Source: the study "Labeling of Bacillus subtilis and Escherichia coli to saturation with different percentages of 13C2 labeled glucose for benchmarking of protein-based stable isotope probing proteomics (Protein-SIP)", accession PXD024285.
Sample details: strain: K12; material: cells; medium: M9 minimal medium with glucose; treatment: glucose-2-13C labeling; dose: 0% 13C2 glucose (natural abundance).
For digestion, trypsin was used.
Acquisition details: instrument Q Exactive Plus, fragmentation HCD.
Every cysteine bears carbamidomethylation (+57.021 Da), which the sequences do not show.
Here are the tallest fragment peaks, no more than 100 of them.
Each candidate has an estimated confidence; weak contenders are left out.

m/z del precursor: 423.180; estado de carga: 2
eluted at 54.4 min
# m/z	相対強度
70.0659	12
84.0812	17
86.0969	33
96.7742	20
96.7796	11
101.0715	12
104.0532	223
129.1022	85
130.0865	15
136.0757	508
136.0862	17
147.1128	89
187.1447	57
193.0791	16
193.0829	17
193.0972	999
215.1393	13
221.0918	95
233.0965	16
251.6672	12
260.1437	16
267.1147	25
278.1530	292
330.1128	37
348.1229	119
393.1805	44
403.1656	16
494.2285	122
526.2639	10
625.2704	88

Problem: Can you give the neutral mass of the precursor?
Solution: In daltons, 844.345, from (m/z − 1.00728) × 2.

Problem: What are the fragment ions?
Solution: 147.11 = y1 +K | 278.15 = y2 +M | 393.18 = y3 +D | 494.23 = y4 +T | 625.27 = y5 +M | 221.09 = b2 +GY | 129.10 = y1-H2O | 130.09 = y1-NH3 | 260.14 = y2-H2O | 193.10 = a2 | 233.10 = internal-MT | 330.11 = internal-MTD-H2O | 348.12 = internal-MTD | 84.08 = imm K-NH3 | 104.05 = imm M | 136.08 = imm Y

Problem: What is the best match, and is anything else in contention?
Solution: {"GYMTDMK": "secure, 99%"}

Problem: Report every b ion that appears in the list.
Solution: b2.

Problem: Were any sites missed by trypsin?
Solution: Missed sites: 0.

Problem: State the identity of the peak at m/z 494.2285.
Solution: m/z 494.2285 is assigned as y4, that is, the last 4 residues (TDMK), charge 1+.

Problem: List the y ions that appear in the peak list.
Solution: y1, y2, y3, y4 and y5.